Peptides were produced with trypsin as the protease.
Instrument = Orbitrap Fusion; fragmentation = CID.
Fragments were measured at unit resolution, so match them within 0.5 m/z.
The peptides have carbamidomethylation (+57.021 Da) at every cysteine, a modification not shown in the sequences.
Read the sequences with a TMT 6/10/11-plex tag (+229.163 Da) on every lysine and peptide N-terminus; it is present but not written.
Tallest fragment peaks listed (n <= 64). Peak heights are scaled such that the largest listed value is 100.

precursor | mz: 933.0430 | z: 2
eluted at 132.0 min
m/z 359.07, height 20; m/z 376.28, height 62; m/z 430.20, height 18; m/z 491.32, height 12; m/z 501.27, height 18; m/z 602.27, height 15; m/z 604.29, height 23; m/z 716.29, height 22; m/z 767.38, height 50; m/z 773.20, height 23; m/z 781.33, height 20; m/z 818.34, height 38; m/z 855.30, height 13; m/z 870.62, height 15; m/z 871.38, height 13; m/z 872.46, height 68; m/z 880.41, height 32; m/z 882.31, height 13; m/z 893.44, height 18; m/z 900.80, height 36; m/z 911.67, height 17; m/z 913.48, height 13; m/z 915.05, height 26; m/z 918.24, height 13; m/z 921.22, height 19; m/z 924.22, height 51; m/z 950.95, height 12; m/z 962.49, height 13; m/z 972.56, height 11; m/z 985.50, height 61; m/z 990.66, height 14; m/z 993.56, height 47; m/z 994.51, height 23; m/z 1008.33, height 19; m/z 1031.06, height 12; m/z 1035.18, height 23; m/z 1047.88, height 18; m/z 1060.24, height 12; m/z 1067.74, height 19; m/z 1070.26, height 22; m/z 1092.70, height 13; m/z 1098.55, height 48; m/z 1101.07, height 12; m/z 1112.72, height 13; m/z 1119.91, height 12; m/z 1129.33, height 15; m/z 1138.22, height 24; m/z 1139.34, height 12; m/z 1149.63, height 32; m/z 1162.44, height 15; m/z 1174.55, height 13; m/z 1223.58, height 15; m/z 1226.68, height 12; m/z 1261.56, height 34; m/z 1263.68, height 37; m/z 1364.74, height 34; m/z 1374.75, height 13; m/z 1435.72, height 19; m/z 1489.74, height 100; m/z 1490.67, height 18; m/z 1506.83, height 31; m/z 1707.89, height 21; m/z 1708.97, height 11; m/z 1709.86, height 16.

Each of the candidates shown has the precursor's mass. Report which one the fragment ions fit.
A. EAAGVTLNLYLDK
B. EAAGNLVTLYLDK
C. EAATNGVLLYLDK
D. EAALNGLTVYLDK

Answer: C

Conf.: confident
Peak annotations:
| m/z | ion |
|---|---|
| 359.07 | b1 |
| 376.28 | y1 |
| 430.20 | b2 |
| 491.32 | y2 |
| 501.27 | b3 |
| 602.27 | b4 |
| 604.29 | y3 |
| 716.29 | b5 |
| 767.38 | y4 |
| 773.20 | b6 |
| 855.30 | b7-17 |
| 872.46 | b7 |
| 880.41 | y5 |
| 924.22 | prec-18^2 |
| 985.50 | b8 |
| 993.56 | y6 |
| 994.51 | y6 isotope |
| 1092.70 | y7 |
| 1098.55 | b9 |
| 1149.63 | y8 |
| 1261.56 | b10 |
| 1263.68 | y9 |
| 1364.74 | y10 |
| 1374.75 | b11 |
| 1435.72 | y11 |
| 1489.74 | b12 |
| 1490.67 | b12 isotope |
| 1506.83 | y12 |